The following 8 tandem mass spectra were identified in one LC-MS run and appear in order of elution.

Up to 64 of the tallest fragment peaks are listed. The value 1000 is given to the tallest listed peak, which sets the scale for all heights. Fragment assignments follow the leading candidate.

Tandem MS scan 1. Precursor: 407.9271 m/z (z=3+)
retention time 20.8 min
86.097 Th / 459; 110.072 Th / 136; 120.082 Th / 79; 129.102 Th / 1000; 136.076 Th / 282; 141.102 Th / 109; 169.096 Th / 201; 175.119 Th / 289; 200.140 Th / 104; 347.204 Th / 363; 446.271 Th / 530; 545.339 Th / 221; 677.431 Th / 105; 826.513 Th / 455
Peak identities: immonium L/I 86.097 | PA-28 internal 141.102 | PA internal 169.096 | y1 175.119 | AK internal 200.140 | y3 347.204 | y4 446.271 | y5 545.339 | b7 677.431 | y8 826.513
Putative peptide: VPAKPALVVATR [0.90]
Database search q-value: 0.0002

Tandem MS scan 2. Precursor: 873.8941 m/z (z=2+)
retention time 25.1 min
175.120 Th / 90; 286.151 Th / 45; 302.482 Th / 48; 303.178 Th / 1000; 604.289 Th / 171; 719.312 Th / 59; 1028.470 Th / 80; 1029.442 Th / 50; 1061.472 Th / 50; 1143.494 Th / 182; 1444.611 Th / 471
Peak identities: y1 175.120 | y2-17 286.151 | y2 303.178 | y4 604.289 | y5 719.312 | b11 1028.470 | y9 1061.472 | b12 1143.494 | b14 1444.611
Putative peptide: ATAGDNRLGGDDWDQR [0.90]
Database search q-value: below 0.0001
Protein match: Chaperone protein DnaK (dnaK, A0A147F7I9)
Protein positions: 196-211

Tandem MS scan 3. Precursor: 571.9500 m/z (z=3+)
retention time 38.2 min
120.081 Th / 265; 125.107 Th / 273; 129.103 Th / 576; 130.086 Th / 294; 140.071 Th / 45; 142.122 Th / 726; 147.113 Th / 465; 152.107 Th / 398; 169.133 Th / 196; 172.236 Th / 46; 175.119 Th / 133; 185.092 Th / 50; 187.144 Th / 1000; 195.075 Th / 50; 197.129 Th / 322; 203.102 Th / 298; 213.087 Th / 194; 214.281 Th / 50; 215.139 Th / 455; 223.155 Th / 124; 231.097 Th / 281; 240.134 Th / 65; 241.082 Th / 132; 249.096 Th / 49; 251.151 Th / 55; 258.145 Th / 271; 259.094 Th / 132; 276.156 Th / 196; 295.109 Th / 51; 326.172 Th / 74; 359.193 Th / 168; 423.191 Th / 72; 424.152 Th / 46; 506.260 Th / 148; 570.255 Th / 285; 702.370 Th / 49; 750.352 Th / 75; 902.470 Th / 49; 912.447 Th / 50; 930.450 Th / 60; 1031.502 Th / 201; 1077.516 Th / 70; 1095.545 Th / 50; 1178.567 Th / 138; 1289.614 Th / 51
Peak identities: immonium F 120.081 | y1-18 129.103 | y1-17 130.086 | y1 147.113 | a2 187.144 | b2-18 197.129 | TE-28 internal 203.102 | TE-18 internal 213.087 | b2 215.139 | TE internal 231.097 | EE-18 internal 241.082 | y2-18 258.145 | EE internal 259.094 | y2 276.156 | FM[Oxidation] internal 295.109 | b3-18 326.172 | y3-64 359.193 | y3 423.191 | FM[Oxidation]E internal 424.152 | y4-64 506.260 | y4 570.255 | y12^2 750.352 | y9-17 1095.545
Putative peptide: LTEEESSRLVFM[Oxidation]EK [0.90]
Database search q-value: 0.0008

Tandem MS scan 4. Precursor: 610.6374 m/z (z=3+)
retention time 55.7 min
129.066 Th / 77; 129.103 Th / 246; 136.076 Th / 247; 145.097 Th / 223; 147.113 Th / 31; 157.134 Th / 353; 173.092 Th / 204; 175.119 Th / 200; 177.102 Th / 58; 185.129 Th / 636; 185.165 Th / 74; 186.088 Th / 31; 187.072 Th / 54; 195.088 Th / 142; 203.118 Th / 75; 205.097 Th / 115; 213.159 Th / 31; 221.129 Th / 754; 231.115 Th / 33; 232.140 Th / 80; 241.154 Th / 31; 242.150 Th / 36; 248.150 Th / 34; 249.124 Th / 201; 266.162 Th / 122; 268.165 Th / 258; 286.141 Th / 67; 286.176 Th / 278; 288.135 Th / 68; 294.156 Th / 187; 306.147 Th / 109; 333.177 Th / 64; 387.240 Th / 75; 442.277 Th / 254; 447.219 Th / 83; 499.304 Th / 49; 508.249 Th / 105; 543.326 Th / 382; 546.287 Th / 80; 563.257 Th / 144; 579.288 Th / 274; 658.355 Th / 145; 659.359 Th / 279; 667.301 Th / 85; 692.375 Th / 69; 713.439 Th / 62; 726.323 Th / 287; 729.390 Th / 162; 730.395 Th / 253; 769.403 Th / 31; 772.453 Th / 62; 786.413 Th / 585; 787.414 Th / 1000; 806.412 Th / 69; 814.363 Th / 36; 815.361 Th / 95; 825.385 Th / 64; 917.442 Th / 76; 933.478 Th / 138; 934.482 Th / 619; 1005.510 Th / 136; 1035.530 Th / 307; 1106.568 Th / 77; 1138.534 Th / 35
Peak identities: immonium Y 136.076 | y1 175.119 | b2 195.088 | IAG internal 242.150 | a3 266.162 | b3 294.156 | y4 508.249 | b6 563.257 | y5 579.288 | y6 692.375 | b7 726.323 | y7 806.412 | b8 825.385 | y9-17 917.442 | y9 934.482 | y10 1005.510 | b12 1138.534
Putative peptide: HGVPGDYVAGANIAGFER [0.99]
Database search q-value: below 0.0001

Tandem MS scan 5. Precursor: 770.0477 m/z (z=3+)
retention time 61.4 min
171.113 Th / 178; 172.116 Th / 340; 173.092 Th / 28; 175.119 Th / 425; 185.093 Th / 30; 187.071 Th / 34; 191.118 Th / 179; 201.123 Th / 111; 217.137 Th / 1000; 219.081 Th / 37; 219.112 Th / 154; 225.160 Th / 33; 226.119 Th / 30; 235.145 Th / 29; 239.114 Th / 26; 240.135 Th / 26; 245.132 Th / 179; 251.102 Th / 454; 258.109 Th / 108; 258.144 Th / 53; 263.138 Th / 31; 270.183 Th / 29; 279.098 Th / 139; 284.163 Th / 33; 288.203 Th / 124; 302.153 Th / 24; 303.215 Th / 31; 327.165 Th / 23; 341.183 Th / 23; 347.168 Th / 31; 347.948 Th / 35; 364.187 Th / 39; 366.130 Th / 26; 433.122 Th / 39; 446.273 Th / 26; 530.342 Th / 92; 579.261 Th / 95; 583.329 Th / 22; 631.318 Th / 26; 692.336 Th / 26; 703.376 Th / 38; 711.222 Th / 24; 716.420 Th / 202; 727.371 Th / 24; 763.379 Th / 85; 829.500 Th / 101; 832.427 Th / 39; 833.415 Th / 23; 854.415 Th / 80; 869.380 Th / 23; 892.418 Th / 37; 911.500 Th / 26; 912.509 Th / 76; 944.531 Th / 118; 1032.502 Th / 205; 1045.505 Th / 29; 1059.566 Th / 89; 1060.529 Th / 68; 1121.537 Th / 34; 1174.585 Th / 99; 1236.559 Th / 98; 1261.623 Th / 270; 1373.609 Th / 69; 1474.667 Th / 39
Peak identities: y1 175.119 | a2 217.137 | b2 245.132 | GEA internal 258.109 | y2 288.203 | b3 302.153 | y6 703.376 | y7 832.427 | y15^2 854.415 | y19^2 1032.502 | y9 1060.529
Putative peptide: MIGEAVATFRGDEVETGQELR [0.90]
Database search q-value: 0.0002
Protein match: Transcription-repair-coupling factor (mfd, A0AAD3ZZ97)
Protein positions: 1012-1032
Likely co-fragmented peptide: DYSDDDIWNLKR (2+, m/z 770.35): b2 279.098 | y2 303.215 | b3 366.130 | y4 530.342 | y5 716.420 | y6 829.500 | y7 944.531 | y8 1059.566 | y9 1174.585 | y10 1261.623

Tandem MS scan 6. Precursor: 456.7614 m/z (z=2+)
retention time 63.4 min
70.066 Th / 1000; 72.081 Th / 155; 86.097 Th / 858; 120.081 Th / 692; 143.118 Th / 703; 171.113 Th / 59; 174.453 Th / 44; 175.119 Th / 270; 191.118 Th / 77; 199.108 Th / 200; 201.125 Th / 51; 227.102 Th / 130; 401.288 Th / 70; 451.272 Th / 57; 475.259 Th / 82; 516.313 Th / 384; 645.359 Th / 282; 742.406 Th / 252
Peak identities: immonium P 70.066 | immonium L/I 86.097 | a2 143.118 | b2 171.113 | y1 175.119 | PE-28 internal 199.108 | PE internal 227.102 | y3 401.288 | y4 516.313 | y5 645.359 | y6 742.406
Putative peptide: GLPEDLLR [0.99]
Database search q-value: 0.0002

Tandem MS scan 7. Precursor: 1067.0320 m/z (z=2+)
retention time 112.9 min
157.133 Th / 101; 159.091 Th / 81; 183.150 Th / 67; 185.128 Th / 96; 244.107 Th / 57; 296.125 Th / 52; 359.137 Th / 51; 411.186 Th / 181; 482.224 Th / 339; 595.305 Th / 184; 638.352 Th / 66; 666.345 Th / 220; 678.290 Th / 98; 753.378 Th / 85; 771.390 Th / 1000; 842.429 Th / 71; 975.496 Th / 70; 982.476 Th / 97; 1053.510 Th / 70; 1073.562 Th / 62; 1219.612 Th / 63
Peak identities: IA-28 internal 157.133 | immonium W 159.091 | IA internal 185.128 | b2 244.107 | b3 359.137 | PPSE internal 411.186 | PPSEA internal 482.224 | b6 678.290 | y8-18 753.378 | y8 771.390 | y9 842.429 | b9 975.496
Putative peptide: GWDYGVIALSTQAPPSEALAS [0.90]
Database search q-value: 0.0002

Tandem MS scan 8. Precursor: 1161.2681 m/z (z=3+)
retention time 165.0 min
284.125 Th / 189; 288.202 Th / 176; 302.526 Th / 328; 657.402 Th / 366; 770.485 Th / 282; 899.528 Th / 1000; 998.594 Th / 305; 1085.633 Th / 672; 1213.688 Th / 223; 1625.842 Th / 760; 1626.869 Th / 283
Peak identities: DPA internal 284.125 | y2 288.202 | y5 657.402 | y6 770.485 | y7 899.528 | y8 998.594 | y9 1085.633 | y10 1213.688 | y14 1625.842 | b17 1626.869
Putative peptide: GLPTDALVAAVSAALEFDDPADEQSVELQQLLR [0.90]
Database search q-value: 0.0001

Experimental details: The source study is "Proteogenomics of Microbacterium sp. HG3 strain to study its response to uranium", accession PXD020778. organism=Microbacterium sp. The sample: strain: HG3. Protease for the digest: trypsin. The instrument in this experiment was Q Exactive HF.